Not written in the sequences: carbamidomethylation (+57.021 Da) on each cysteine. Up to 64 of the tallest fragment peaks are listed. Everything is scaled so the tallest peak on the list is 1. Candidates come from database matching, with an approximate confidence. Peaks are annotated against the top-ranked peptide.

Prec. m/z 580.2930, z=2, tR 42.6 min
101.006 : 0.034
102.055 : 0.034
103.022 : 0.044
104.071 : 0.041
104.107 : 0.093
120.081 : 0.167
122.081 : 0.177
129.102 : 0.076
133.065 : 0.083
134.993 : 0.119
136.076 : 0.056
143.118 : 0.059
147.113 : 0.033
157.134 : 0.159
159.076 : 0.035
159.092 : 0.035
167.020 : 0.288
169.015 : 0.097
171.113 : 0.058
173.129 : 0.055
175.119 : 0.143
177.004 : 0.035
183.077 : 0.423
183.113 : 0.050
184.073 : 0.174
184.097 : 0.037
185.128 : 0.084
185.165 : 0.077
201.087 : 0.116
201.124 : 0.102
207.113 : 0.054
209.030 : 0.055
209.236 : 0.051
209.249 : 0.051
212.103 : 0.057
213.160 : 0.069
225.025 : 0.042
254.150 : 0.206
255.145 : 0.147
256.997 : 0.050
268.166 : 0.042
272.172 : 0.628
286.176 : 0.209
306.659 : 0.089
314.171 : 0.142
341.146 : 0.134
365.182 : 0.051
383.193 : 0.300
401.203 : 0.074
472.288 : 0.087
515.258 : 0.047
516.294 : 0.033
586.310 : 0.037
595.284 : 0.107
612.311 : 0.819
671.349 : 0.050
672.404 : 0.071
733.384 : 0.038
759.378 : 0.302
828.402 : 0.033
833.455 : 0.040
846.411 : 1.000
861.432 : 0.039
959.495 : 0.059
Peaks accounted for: 102.06 a1; 120.08 imm(F); 157.13 internal-AI-CO; 173.13 internal-IS-CO; 175.12 y1; 183.08 b2-H2O; 183.11 internal-IS-H2O; 185.13 internal-AI; 201.09 b2; 201.12 internal-IS; 212.10 internal-PN; 255.15 y2-NH3; 272.17 y2; 286.18 a3; 306.66 y5++; 314.17 b3; 341.15 internal-PNE; 383.19 b4-H2O; 401.20 b4; 515.26 y4; 595.28 y5-NH3; 612.31 y5; 828.40 y7-H2O; 846.41 y7; 959.50 y8
Proposed peptide: (ac)-SAISFPNEPR
Probability: 99%
Molecular formula: C51H78N14O17 | Error: +3.9 ppm | Matched intensity: 63% | Bond coverage: 7 of 9 | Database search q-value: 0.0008 | Neutral mass: 1158.571 Da | Order not fixed by the main ion series: S1-A2, N7-E8

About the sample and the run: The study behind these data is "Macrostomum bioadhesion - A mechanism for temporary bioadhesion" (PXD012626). The sample is from Macrostomum lignano. Sample details: strain: DV1. The proteins underwent trypsin digestion. Instrument: Q Exactive; fragmentation: HCD.